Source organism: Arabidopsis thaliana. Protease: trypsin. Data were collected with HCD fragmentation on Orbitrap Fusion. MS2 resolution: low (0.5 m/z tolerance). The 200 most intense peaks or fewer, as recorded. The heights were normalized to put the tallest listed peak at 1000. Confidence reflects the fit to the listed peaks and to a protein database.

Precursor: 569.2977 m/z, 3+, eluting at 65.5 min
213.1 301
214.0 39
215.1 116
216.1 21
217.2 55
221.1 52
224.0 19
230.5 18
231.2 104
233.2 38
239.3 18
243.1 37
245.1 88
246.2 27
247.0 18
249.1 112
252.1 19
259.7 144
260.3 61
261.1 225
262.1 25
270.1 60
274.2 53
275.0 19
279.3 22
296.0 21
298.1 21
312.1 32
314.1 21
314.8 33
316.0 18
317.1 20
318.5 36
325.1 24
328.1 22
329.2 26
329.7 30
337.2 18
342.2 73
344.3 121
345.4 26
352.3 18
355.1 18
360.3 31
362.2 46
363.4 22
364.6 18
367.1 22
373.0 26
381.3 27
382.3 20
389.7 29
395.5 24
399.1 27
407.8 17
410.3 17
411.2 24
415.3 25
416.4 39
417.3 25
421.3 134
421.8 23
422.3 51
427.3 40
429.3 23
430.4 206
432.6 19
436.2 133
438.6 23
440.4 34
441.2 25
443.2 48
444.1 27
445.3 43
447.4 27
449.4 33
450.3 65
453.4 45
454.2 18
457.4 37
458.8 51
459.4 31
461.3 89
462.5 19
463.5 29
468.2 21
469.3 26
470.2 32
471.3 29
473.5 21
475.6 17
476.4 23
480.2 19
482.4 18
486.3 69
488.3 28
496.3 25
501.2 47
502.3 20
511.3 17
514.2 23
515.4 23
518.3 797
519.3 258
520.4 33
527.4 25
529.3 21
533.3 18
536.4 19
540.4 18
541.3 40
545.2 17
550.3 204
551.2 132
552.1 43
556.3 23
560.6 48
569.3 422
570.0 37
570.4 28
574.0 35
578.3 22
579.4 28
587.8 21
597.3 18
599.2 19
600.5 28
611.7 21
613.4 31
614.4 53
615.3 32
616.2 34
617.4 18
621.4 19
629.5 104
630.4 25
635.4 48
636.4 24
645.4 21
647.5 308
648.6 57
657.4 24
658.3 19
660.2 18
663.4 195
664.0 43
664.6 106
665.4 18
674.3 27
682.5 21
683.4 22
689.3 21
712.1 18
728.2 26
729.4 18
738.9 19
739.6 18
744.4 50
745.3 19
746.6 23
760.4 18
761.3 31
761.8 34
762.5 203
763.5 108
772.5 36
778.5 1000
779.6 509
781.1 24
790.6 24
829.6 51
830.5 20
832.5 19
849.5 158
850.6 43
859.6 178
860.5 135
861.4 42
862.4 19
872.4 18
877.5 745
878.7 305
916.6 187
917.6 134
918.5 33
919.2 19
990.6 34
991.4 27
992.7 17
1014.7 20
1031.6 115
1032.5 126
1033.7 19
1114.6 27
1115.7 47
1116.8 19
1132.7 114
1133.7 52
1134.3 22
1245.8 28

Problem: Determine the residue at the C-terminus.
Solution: Arginine, symbol R.

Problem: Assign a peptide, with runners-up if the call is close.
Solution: VLFTLTDGPDEPFVR (0.99)

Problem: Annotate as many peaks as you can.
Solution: 518.3 [y4+]; 647.5 [y5+]; 213.1 [b2+]; 519.3 [y4+ 13C]; 430.4 [y7++]; 762.5 [y6+]; 916.6 [y8+]; 859.6 [y7+]; 421.3 [y3+]; 917.6 [y8+ 13C]; 1031.6 [y9+]; 1132.7 [y10+]; 763.5 [y6+ 13C]; 629.5 [y5-H2O+]; 461.3 [b4+]; 648.6 [y5+ 13C]; 1133.7 [y10+ 13C]; 360.3 [b3+]; 1245.8 [y11+]; 630.4 [y5-H2O+ 13C]; 790.6 [b7+]; 462.5 [b4+ 13C]

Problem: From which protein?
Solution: Glutamate--tRNA ligase, cytoplasmic (At5g26710, O82462), residues 532 to 546; the same sequence is also encoded elsewhere (other genes: 3).

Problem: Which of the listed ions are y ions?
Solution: y3, y4, y5, y6, y7, y8, y9, y10 and y11.